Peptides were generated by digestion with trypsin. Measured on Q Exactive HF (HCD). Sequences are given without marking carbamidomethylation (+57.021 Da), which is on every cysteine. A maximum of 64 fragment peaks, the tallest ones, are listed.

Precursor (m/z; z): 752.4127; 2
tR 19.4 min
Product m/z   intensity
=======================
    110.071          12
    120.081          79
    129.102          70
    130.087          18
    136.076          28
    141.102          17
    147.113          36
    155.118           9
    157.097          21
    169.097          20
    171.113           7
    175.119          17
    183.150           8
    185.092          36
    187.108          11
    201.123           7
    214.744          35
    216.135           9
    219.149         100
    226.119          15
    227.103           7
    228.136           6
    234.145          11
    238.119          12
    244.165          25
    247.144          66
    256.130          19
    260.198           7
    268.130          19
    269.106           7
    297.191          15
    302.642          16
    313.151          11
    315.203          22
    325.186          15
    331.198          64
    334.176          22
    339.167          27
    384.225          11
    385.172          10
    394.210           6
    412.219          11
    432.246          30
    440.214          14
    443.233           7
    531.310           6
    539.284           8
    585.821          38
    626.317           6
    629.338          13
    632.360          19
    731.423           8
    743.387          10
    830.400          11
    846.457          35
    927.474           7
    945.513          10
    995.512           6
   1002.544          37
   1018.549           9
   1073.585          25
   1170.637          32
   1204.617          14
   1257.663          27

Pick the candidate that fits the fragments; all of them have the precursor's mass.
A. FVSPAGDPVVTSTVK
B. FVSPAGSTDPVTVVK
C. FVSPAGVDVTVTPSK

It is C, FVSPAGVDVTVTPSK. Matched b and y ions stand at 10 for A, 10 for B and 16 for C.

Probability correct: 0.99
Peak identities: y1 147.113, y2 234.145, y3 331.198, y4 432.246, y5 531.310, y6 632.360, y7 731.423, y8 846.457, y10 1002.544, y11 1073.585, y12 1170.637, y12++ 585.821, y13 1257.663, y13++ 629.338, b2 247.144, b3 334.176, y1-H2O 129.102, y1-NH3 130.087, y2-H2O 216.135, a2 219.149, internal PA-CO 141.102, internal GV 157.097, internal PA 169.097, internal SP 185.092, internal VS 187.108, internal VT 201.123, internal PAG 226.119, internal AGV 228.136, internal SPA-H2O 238.119, internal SPA 256.130, internal SPAG 313.151, internal PAGV 325.186, internal PAGVD 440.214, internal PAGVDV 539.284, imm(F) 120.081